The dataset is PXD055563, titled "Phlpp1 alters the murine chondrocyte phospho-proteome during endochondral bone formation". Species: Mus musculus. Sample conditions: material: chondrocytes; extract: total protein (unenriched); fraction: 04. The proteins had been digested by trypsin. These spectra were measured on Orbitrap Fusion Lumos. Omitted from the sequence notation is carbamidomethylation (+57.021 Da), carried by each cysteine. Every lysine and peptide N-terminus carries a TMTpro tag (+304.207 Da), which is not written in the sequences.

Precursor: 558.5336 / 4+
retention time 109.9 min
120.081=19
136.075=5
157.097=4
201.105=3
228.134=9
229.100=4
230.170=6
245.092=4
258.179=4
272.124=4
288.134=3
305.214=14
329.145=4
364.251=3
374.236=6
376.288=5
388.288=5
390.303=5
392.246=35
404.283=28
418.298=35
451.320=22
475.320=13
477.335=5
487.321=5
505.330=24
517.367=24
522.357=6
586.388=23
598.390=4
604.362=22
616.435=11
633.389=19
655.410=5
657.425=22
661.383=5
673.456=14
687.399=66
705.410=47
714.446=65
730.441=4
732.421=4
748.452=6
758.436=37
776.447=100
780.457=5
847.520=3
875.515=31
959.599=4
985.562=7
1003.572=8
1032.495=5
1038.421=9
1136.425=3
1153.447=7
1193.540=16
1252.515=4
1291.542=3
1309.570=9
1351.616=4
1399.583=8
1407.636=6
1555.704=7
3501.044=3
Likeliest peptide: SIQFVDWCPTGFK, carrying a calcium ion in place of two protons (+37.947 Da) at an undetermined site (90%)
Precursor neutral mass: 2230.105 Da
Matched peaks: 451.320 -> y1 | 598.390 -> y2 | 655.410 -> y3 | 392.246 -> b1 | 505.330 -> b2 | 633.389 -> b3 | 780.457 -> b4 | 1032.495 -> b6 | 487.321 -> b2-H2O | 364.251 -> a1 | 477.335 -> a2 | 120.081 -> immonium F | 305.214 -> whole tag